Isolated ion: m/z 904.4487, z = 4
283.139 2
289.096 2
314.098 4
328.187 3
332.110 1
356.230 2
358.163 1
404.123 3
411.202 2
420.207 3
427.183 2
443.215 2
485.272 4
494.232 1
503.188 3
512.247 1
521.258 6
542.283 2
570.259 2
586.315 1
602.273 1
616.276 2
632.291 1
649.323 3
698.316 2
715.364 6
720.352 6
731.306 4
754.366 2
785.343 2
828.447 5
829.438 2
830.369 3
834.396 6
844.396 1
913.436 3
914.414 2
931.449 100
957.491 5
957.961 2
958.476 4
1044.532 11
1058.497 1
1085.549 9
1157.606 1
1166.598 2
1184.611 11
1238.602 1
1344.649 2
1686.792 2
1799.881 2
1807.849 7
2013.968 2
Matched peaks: y4+ (420.207), y5+ +T (521.258), y7+ +AQ (720.352), y8+ +N (834.396), y9+ +P (931.449), y10+ +I (1044.532), y11+ +L (1157.606), b3+ +NKI (356.230), b4+ +E (485.272), b5+ +T (586.315), b6+ +E (715.364), b7+ +L (828.447), b8+ +E (957.491), b9+ +Q (1085.549), b10+ +V (1184.611), b11+ +C[Carbamidomethyl] (1344.649), b14+ +QDV (1686.792), b15+ +L (1799.881), b16++ +D (957.961), b17+ +V (2013.968), y6-NH3+ (632.291), y9-H2O+ (913.436), y9-NH3+ (914.414), b10-H2O+ (1166.598), int(PNA) (283.139), int(C[Carbamidomethyl]Q) (289.096), int(DES-H2O) (314.098), int(DVL) (328.187), int(DES) (332.110), int(LDE) (358.163), int(C[Carbamidomethyl]QD) (404.123), int(PNAQ) (411.202), int(DVLD) (443.215), int(PNAQT) (512.247)
Likeliest peptide: NKIETELEQVC[Carbamidomethyl]QDVLDVLDESLIPNAQTGESK
Posterior probability: 0.99
Alternatives: none
Modifications: carbamidomethylation on C11
Molecular formula: C152H252N40O59S
Precursor mass error: -0.3 ppm
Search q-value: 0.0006
From protein: 14-3-3 domain-containing protein (BJF96_g7438, A0A2J8BWQ1)
Protein's organism: Verticillium dahliae
Residues whose order the peaks leave open: N1-I3, Q12-V14, L18-S21, A26-Q27, G29-K32

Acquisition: Species sampled: Verticillium dahliae JR2. Protease used: trypsin. These spectra were measured on Q Exactive HF. Fragment peaks have been charge-reduced to 1+ wherever their charge could be determined.